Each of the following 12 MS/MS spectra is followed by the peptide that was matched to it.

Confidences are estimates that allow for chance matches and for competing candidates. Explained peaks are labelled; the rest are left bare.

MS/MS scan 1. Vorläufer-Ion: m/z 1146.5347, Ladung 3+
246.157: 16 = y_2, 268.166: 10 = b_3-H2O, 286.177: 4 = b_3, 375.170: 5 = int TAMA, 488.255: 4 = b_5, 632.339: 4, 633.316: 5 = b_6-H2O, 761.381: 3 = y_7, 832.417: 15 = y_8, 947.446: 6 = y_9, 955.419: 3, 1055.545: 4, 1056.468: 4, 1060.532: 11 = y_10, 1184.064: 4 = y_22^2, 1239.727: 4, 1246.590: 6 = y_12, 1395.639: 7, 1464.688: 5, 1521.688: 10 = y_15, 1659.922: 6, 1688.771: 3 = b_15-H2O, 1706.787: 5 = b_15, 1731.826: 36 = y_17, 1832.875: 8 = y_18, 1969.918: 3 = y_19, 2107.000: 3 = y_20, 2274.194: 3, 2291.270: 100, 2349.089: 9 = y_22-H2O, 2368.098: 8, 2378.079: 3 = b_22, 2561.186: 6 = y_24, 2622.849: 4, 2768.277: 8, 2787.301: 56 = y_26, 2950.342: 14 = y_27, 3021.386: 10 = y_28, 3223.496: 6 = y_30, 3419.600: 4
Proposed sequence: LTAMAYPEGHPYHHTPIGSMADLDAASLEDAR
Estimated confidence: very strong, 99%
Competing matches: none

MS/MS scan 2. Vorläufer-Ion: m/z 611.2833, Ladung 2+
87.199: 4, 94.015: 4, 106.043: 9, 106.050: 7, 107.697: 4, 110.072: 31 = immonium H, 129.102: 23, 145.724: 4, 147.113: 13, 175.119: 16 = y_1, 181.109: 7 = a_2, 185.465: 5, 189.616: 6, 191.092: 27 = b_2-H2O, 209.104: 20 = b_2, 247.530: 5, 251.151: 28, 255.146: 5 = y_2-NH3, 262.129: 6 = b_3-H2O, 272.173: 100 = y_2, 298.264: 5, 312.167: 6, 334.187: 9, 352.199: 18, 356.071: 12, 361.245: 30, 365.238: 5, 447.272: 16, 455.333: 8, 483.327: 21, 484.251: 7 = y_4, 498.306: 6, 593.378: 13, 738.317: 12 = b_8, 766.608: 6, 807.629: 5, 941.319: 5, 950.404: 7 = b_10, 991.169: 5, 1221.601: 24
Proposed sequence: HAAGQGTDPDPR
Estimated confidence: strong, 90%
Competing matches: none

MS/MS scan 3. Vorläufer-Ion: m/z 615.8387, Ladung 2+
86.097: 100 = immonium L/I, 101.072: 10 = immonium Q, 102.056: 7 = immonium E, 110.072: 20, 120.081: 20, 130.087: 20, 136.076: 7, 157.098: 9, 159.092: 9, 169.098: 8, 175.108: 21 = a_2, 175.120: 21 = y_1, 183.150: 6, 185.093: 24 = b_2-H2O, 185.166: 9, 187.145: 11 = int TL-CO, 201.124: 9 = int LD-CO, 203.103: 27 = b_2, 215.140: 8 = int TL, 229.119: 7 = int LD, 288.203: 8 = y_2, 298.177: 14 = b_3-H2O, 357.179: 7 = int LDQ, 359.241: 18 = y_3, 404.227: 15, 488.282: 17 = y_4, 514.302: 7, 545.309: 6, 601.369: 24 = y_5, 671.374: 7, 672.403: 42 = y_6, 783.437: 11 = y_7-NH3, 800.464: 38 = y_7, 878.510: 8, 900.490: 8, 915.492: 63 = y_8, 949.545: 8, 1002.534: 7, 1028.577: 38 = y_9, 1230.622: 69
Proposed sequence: TTLDQALEAIR
Estimated confidence: very strong, 99%
Competing matches: none

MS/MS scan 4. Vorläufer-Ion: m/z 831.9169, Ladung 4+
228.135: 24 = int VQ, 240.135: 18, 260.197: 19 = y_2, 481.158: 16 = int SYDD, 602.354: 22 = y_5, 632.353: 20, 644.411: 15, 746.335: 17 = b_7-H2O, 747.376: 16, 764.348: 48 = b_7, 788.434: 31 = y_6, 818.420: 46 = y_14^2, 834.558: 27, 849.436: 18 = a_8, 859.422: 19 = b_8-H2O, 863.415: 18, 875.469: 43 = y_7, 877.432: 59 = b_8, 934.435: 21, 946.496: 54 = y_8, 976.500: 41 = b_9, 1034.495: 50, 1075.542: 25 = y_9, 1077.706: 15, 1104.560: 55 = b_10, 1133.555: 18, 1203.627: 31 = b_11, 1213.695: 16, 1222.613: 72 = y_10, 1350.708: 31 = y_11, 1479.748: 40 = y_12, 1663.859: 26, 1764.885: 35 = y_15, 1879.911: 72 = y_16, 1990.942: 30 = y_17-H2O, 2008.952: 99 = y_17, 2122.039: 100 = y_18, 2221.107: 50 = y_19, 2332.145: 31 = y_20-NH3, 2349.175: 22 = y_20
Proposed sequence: LGISYDDIVQVLEDEGVEKFEASWNDLLK
Estimated confidence: very strong, 99%
Competing matches: none

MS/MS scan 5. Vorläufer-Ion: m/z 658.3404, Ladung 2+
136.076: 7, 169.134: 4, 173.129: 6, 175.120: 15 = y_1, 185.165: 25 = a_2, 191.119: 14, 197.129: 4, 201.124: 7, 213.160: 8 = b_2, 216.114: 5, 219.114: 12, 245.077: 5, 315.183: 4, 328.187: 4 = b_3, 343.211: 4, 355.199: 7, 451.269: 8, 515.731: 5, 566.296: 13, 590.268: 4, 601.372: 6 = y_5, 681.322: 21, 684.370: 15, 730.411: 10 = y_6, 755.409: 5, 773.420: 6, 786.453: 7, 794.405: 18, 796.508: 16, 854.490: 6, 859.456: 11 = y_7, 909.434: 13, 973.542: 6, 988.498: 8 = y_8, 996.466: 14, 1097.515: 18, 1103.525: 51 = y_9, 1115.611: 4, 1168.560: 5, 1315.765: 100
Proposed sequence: LVDEEEAELLR
Estimated confidence: very strong, 99%
Competing matches: none

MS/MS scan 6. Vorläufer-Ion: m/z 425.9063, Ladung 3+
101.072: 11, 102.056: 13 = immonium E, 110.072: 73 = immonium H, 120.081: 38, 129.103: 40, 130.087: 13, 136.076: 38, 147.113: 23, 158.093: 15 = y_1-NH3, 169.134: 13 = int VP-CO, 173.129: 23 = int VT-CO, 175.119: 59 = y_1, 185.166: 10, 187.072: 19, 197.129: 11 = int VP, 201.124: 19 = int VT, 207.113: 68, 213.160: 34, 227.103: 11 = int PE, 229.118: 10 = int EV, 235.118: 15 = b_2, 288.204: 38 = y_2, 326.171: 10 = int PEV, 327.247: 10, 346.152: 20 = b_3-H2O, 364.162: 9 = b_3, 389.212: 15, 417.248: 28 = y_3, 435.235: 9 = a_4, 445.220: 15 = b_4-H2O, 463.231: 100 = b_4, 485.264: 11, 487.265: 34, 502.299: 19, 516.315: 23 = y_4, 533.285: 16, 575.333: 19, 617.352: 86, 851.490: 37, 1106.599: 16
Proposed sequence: HPEVPVTVELR
Estimated confidence: very strong, 99%
Competing matches: none

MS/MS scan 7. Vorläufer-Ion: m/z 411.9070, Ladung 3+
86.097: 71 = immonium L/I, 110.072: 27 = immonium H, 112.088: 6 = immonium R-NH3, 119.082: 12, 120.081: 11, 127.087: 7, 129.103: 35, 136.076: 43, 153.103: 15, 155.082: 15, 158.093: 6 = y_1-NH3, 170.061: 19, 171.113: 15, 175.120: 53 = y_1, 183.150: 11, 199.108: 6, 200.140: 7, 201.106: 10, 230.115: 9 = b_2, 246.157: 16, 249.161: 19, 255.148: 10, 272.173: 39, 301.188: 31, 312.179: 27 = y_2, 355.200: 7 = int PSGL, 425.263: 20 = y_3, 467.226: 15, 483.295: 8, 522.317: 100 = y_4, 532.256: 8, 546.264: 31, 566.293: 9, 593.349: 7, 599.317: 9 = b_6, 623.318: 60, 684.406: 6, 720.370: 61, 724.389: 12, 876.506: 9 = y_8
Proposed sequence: TQKPSGLPIHR
Estimated confidence: very strong, 99%
Competing matches: none

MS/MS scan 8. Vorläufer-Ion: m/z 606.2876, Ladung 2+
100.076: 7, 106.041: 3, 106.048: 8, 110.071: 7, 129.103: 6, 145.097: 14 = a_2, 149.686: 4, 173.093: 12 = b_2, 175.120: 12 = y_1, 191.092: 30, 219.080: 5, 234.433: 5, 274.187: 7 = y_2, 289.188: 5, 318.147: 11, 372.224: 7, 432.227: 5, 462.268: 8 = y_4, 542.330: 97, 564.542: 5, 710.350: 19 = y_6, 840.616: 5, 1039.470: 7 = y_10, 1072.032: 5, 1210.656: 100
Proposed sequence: ATGSGQTM[Oxidation]STVR
Estimated confidence: strong, 90%
Competing matches: none

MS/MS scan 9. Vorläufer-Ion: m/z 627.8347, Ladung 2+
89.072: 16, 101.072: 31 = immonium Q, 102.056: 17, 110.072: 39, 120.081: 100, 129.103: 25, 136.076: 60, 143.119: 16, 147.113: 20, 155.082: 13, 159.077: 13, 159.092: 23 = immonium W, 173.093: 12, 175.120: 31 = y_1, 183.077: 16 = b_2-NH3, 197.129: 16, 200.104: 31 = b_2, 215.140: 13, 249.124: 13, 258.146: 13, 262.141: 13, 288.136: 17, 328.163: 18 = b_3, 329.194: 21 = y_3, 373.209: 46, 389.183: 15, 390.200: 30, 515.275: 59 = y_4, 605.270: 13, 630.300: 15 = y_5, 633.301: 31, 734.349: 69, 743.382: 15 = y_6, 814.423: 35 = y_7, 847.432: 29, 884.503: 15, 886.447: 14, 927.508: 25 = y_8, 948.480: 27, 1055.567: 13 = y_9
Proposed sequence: AQQLALDWPGR
Estimated confidence: very strong, 99%
Competing matches: none

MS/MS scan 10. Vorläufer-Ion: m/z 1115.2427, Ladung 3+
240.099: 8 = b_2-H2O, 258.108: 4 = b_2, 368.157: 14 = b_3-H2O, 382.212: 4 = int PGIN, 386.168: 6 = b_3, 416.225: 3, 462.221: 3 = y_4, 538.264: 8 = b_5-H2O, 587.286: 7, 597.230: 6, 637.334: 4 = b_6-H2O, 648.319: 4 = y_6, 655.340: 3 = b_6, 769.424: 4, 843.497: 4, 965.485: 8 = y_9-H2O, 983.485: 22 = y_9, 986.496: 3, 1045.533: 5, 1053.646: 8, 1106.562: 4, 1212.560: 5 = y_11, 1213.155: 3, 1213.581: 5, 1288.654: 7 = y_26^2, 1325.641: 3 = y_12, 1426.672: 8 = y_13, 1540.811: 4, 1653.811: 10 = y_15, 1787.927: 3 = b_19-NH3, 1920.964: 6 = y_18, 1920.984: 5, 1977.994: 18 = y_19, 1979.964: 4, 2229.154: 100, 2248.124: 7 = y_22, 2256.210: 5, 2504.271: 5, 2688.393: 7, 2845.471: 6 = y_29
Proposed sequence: EQQLGVLAGTVAAQGPGINLTINDPTHSVEADK
Estimated confidence: strong, 90%
Competing matches: none

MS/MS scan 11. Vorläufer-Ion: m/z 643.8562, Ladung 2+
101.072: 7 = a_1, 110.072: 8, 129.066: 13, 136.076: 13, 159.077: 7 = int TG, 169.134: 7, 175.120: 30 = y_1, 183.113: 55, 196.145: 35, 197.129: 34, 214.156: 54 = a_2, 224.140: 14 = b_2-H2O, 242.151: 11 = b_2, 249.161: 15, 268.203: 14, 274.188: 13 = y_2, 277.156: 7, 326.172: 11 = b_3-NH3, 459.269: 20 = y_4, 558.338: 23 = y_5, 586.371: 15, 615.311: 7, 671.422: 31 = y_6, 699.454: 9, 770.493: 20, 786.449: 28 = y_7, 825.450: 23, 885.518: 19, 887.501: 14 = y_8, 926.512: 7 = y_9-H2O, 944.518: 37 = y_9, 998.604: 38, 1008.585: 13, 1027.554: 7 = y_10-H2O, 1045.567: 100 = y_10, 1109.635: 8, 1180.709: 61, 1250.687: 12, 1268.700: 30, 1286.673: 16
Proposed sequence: QITGTDLVNAVR
Estimated confidence: very strong, 99%
Competing matches: none

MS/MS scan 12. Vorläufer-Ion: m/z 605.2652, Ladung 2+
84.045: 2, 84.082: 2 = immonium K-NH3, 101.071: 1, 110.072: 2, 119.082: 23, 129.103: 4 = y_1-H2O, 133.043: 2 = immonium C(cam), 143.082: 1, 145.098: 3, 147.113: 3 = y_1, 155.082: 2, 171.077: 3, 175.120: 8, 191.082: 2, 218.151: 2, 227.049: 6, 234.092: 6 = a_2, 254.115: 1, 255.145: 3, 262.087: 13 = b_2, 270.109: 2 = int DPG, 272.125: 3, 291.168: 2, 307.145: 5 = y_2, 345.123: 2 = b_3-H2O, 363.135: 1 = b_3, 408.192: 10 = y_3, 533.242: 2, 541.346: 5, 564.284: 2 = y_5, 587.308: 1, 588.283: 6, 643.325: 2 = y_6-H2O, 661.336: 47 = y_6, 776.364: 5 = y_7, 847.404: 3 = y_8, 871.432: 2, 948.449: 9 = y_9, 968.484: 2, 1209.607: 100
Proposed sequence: TC[Carbamidomethyl]TADPGVTC[Carbamidomethyl]K
Estimated confidence: very strong, 99%
Competing matches: none

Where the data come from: The sample analysed here came from Streptomyces rimosus subsp. rimosus. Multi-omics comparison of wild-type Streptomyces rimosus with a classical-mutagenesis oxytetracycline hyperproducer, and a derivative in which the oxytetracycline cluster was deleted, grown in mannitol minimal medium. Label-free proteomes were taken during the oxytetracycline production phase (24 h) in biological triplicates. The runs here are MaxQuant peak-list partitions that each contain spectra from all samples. Digestion: trypsin. Mass spectrometer used: Q Exactive HF. The peak lists were processed by MaxQuant, which moves fragments of known charge to their 1+ m/z.